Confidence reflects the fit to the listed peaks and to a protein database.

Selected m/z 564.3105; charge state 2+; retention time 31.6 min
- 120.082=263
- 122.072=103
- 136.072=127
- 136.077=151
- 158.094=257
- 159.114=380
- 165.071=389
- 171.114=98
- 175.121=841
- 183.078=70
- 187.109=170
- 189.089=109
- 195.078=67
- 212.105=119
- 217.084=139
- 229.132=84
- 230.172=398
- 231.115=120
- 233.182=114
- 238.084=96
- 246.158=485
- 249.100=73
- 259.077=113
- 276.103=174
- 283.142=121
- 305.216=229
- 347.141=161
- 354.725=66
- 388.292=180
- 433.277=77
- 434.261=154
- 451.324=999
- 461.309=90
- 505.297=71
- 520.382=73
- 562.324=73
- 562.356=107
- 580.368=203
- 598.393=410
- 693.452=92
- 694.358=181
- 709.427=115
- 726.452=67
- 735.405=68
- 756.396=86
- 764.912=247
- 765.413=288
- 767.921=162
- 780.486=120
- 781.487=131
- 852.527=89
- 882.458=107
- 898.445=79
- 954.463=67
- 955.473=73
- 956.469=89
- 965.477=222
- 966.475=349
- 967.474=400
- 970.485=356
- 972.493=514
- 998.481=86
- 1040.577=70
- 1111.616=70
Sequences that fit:
1. [TMTpro]-EAFTEAR (prob. 0.95)
Modified residues: a TMTpro tag on the N-terminus
Formula: C43[13C]7H79N11[15N]2O16
Precursor mass error: +10.7 ppm
Explained intensity: 23%
Bonds covered: 4 of 6
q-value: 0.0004
Protein match: Integrin alpha-1 (Itga1, Q3V3R4)
Protein positions: 260-266
Identified fragments:
- 120.082=263 imm(F)
- 122.072=103 ?
- 136.072=127 ?
- 136.077=151 ?
- 158.094=257 y1-NH3
- 159.114=380 ?
- 165.071=389 ?
- 171.114=98 ?
- 175.121=841 y1
- 183.078=70 ?
- 187.109=170 ?
- 189.089=109 ?
- 195.078=67 ?
- 212.105=119 ?
- 217.084=139 ?
- 229.132=84 y2-NH3
- 230.172=398 ?
- 231.115=120 ?
- 233.182=114 ?
- 238.084=96 ?
- 246.158=485 y2
- 249.100=73 ?
- 259.077=113 ?
- 276.103=174 ?
- 283.142=121 ?
- 305.216=229 tag ion
- 347.141=161 ?
- 354.725=66 ?
- 388.292=180 ?
- 433.277=77 ?
- 434.261=154 b1
- 451.324=999 ?
- 461.309=90 ?
- 505.297=71 b2
- 520.382=73 ?
- 562.324=73 ?
- 562.356=107 ?
- 580.368=203 ?
- 598.393=410 ?
- 693.452=92 ?
- 694.358=181 y6
- 709.427=115 ?
- 726.452=67 ?
- 735.405=68 b4-H2O
- 756.396=86 ?
- 764.912=247 ?
- 765.413=288 ?
- 767.921=162 ?
- 780.486=120 ?
- 781.487=131 ?
- 852.527=89 ?
- 882.458=107 b5
- 898.445=79 ?
- 954.463=67 ?
- 955.473=73 ?
- 956.469=89 ?
- 965.477=222 ?
- 966.475=349 ?
- 967.474=400 ?
- 970.485=356 ?
- 972.493=514 ?
- 998.481=86 ?
- 1040.577=70 ?
- 1111.616=70 ?

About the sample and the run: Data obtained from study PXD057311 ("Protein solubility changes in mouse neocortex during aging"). Species of origin: Mus musculus. Sample details: run type: fraction series; material: neocortex; fraction: basic pH fraction 42. The peptides come from proteins digested with trypsin. Peptides were fragmented with HCD and the spectra were recorded on Orbitrap Exploris 480.